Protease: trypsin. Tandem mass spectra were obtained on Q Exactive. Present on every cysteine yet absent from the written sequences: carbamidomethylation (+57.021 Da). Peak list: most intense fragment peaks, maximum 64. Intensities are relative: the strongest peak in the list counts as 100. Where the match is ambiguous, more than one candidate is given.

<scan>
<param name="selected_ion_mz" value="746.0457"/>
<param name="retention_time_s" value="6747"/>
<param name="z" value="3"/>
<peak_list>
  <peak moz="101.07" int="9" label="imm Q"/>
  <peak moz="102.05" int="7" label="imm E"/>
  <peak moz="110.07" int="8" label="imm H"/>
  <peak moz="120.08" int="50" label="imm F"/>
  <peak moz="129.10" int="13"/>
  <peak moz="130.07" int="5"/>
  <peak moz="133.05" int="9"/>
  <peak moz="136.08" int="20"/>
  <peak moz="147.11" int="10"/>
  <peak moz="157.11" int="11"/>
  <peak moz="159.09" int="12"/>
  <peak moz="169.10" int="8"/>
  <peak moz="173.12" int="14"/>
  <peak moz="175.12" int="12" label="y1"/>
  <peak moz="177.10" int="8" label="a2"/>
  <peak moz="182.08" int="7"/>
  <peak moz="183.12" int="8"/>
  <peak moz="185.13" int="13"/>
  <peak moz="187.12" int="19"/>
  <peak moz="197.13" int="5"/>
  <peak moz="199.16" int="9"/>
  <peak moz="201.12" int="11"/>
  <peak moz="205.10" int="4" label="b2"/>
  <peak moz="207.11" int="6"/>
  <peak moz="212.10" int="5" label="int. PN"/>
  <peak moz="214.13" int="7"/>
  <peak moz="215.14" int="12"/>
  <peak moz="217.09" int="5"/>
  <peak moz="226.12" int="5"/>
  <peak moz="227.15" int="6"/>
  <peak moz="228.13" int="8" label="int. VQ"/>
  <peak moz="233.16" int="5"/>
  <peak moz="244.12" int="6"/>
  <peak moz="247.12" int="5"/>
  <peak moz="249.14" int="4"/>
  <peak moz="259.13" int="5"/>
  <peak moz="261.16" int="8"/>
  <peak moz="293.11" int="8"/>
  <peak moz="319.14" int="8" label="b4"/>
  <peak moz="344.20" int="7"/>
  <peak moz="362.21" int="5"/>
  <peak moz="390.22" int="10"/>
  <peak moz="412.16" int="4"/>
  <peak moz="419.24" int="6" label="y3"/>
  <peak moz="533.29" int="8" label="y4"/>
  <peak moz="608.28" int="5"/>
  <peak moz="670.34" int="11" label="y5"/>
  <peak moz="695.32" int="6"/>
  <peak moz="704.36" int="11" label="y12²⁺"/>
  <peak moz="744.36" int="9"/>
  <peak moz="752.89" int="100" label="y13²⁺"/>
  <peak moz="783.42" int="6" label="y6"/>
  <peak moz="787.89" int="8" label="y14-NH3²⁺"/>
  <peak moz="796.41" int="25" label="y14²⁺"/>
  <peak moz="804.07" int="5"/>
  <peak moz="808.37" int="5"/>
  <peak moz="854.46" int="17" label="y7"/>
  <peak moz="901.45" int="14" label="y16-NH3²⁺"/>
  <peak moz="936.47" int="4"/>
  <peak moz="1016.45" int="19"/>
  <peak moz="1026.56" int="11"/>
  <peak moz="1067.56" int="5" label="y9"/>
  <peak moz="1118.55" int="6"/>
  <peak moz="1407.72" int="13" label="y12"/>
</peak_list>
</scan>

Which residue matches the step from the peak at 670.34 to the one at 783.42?
Peak-to-peak difference 113.08; matches leucine or isoleucine (L/I), residue mass 113.08.

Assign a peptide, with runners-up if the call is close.
GFGGVQVSPPNENVAIHNPFR
Confidence: 0.99
Also possible: none found

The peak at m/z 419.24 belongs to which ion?
The peak at m/z 419.24 belongs to y3, i.e. the last 3 residues (PFR), charge 1+.

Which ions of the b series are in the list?
b2 and b4.

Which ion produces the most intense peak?
The ion y13²⁺ gives the peak at m/z 752.89; it corresponds to the last 13 residues (PPNENVAIHNPFR), charge 2+.